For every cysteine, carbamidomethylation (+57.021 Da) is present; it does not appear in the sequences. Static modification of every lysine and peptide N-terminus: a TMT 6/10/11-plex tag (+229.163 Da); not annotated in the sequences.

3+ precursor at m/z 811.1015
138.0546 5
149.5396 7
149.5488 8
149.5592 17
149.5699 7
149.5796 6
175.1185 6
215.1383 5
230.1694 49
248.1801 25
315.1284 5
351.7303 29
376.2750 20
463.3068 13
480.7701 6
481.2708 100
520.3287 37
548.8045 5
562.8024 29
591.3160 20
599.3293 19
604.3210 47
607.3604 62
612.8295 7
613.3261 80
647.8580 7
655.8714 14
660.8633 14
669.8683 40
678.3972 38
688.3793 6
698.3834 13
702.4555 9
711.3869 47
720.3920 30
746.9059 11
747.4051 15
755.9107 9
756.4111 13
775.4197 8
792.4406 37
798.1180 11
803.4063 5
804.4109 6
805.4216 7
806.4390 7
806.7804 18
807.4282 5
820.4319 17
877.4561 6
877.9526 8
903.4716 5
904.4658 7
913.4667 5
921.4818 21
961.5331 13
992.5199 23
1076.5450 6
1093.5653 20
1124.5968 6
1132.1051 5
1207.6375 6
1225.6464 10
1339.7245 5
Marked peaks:
376.2750,y1
463.3068,y2
520.3287,y3
607.3604,y4
678.3972,y5
792.4406,y6
921.4818,y7
992.5199,y8
1093.5653,y9
702.4555,b2
351.7303,b2++
961.5331,b5
481.2708,b5++
1124.5968,b6
562.8024,b6++
1225.6464,b7
613.3261,b7++
669.8683,b8++
720.3920,b9++
755.9107,b10++
820.4319,b11++
877.4561,b12++
775.4197,y6-NH3
903.4716,y7-H2O
1076.5450,y9-NH3
1207.6375,b7-H2O
604.3210,b7-H2O++
660.8633,b8-H2O++
711.3869,b9-H2O++
746.9059,b10-H2O++
805.4216,p-NH3+++
215.1383,int. TI
315.1284,int. AEN
230.1694,cleaved tag
747.4051,b10-H2O++ isotope
756.4111,b10++ isotope
877.9526,b12++ isotope
Rank 1: KDSGDYTITAENASGSK
Confidence in the match: confident
Other contenders: n/a
Modifications: only the fixed ones | Formula: C95[13C]12H174N23[15N]3O37 | Theoretical neutral mass: 2430.2847 Da | Precursor mass error: -0.8 ppm | Cleavages seen: 13 of 16 | Observed mass: 2430.283 Da | Order not fixed by the main ion series: K1-D2, S3-D5

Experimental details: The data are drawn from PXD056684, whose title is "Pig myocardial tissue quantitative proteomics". The sample derives from Sus scrofa domesticus. Recorded for this sample: strain: Large White; material: myocardial tissue. The proteins were cleaved with trypsin. The measurements used Orbitrap Fusion as the mass spectrometer and HCD for fragmentation.